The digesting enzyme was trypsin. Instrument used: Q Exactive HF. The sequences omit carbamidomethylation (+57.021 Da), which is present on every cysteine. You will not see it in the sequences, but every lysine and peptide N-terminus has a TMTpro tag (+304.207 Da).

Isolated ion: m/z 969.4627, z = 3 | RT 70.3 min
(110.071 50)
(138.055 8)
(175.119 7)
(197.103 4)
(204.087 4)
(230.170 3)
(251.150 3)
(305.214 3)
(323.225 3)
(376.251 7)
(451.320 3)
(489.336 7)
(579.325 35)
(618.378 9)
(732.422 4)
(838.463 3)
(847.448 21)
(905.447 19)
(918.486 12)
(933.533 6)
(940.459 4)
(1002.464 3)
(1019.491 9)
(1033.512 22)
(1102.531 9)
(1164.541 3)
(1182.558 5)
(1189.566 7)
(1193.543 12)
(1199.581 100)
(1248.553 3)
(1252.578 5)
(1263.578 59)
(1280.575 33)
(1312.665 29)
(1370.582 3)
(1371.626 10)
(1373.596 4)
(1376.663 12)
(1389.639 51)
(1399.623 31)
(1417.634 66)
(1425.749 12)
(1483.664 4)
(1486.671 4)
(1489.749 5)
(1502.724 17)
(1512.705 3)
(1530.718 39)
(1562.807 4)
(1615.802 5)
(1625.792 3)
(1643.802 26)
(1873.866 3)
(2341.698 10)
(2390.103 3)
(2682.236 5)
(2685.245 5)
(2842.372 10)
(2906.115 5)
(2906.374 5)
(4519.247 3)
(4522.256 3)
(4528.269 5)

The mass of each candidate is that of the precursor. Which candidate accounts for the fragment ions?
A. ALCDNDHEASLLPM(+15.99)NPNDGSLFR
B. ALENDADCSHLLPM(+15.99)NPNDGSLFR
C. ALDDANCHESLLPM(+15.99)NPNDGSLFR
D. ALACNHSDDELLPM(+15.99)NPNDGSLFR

It's B: ALENDADCSHLLPM(+15.99)NPNDGSLFR.

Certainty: 0.99
Fragment matches: 175.119 = y1+, 579.325 = y5+, 905.447 = y8+, 1019.491 = y9+, 1263.578 = y11+, 1376.663 = y12+, 1489.749 = y13+, 1873.866 = y16+, 376.251 = b1+, 489.336 = b2+, 618.378 = b3+, 732.422 = b4+, 847.448 = b5+, 918.486 = b6+, 1033.512 = b7+, 1193.543 = b8+, 1280.575 = b9+, 1417.634 = b10+, 1530.718 = b11+, 1643.802 = b12+, 1164.541 = b18++, 1002.464 = y9-NH3+, 1102.531 = y10-CH4SO+, 1199.581 = y11-CH4SO+, 1312.665 = y12-CH4SO+, 1425.749 = y13-CH4SO+, 1562.807 = y14-CH4SO+, 1399.623 = b10-H2O+, 1512.705 = b11-H2O+, 1625.792 = b12-H2O+, 1252.578 = a9+, 1389.639 = a10+, 1502.724 = a11+, 1615.802 = a12+, 2906.374 = prec+, 251.150 = internal HL, 110.071 = immonium H, 305.214 = intact tag